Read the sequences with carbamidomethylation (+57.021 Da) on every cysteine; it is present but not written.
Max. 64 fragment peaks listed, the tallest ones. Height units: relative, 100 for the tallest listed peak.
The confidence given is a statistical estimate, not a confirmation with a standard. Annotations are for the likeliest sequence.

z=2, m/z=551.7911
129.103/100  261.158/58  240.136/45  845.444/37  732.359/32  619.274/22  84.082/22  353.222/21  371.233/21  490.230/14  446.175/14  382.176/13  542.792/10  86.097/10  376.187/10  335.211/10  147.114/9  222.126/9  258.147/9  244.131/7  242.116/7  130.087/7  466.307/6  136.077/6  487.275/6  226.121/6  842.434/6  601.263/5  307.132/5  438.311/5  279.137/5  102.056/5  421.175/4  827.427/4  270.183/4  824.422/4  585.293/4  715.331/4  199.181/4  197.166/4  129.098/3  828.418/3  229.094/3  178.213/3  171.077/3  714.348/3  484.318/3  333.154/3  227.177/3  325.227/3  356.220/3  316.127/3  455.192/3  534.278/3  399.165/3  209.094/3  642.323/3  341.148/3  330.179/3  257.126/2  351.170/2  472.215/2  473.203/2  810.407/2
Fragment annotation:
mz,ion
147.114,y1
261.158,y2
376.187,y3
732.359,y6
371.233,b3
842.434,b7
129.103,y1-H2O
130.087,y1-NH3
244.131,y2-NH3
714.348,y6-H2O
715.331,y6-NH3
353.222,b3-H2O
824.422,b7-H2O
542.792,precursor-H2O++
472.215,int. NEIN(deam)
84.082,imm(K-NH3)
86.097,imm(L/I)
102.056,imm(E)
Putative peptide: IEKNEIN(deam)NK, very likely, 95%
Monoisotopic mass: 1101.5666 Da
Intensity explained: 52%
Measured neutral mass: 1101.568 Da
Residues whose order the peaks leave open: I1-K3, N4-I6

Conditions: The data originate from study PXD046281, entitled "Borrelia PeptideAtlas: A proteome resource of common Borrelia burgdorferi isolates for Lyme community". Sample species: Borreliella burgdorferi. Recorded for this sample: run type: fraction series; strain: B31-5A4; extract: total proteome, high pH reversed-phase fractionation; fraction: fraction 1.